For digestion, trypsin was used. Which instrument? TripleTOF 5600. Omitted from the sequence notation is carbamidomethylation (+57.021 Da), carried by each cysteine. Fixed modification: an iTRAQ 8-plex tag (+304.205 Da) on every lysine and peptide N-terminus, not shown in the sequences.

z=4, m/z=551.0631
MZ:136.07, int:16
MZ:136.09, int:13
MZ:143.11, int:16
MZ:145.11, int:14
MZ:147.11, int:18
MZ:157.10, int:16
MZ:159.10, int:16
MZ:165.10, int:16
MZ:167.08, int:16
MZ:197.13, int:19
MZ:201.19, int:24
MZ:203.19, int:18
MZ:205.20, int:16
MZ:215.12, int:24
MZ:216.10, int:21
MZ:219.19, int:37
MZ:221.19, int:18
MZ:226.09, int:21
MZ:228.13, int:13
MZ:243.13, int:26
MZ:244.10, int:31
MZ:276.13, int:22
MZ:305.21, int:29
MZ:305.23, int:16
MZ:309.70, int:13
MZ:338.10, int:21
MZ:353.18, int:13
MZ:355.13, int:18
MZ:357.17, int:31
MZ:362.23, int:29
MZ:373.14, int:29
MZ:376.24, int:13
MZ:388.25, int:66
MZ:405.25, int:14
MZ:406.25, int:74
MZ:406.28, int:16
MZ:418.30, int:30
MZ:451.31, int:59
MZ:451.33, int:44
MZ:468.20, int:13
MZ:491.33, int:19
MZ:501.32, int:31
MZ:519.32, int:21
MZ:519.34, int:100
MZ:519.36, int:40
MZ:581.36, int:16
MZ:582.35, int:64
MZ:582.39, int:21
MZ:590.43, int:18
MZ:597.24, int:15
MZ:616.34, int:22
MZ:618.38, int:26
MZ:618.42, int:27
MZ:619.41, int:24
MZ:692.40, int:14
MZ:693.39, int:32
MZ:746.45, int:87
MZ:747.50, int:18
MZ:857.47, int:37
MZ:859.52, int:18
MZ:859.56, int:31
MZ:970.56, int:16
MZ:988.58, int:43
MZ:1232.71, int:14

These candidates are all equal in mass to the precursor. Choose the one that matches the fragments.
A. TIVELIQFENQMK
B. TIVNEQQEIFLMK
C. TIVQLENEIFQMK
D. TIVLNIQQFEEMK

Choice C, TIVQLENEIFQMK. Matched b and y ions stand at 5 for A, 5 for B, 8 for C and 5 for D.

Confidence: 99%
Fragment assignments: 451.31 (y1) | 582.35 (y2) | 857.47 (y4) | 970.56 (y5) | 406.25 (b1) | 519.34 (b2) | 618.42 (b3) | 859.56 (b5) | 988.58 (b6) | 692.40 (y3-H2O) | 693.39 (y3-NH3) | 501.32 (b2-H2O) | 590.43 (a3) | 357.17 (int(LEN))